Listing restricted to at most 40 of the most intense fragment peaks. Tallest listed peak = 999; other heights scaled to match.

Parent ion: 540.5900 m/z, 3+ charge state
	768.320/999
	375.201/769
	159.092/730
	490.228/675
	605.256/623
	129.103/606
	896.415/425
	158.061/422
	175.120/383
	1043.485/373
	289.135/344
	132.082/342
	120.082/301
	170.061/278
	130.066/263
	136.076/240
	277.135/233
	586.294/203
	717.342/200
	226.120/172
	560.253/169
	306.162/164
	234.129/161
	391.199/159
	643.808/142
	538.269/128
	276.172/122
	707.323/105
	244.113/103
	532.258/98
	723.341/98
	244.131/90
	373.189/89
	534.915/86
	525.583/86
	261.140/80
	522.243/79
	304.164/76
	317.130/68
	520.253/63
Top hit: WFDKFKYDDAER (prob. 99%)
Elemental formula: C76H102N18O22 | Calculated monoisotopic mass: 1618.7416 Da | Matched intensity: 67% | Species: Homo sapiens | Residues the ladder does not order: none
Annotated peaks: y6 = 768.320, y3 = 375.201, imm W = 159.092, y4 = 490.228, y5 = 605.256, y7 = 896.415, y1 = 175.120, y8 = 1043.485, imm F = 120.082, imm Y = 136.076, y9++ = 586.294, y11++ = 717.342, b4-NH3 = 560.253, a2 = 306.162, y9+++ = 391.199, y10++ = 643.808, internal FDKF = 538.269, internal KF = 276.172, b5-NH3 = 707.323, internal DK = 244.131, precursor-NH3+++ = 534.915, y8++ = 522.243, y2 = 304.164

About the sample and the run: Organism of origin: Homo sapiens. The fragments were produced by HCD.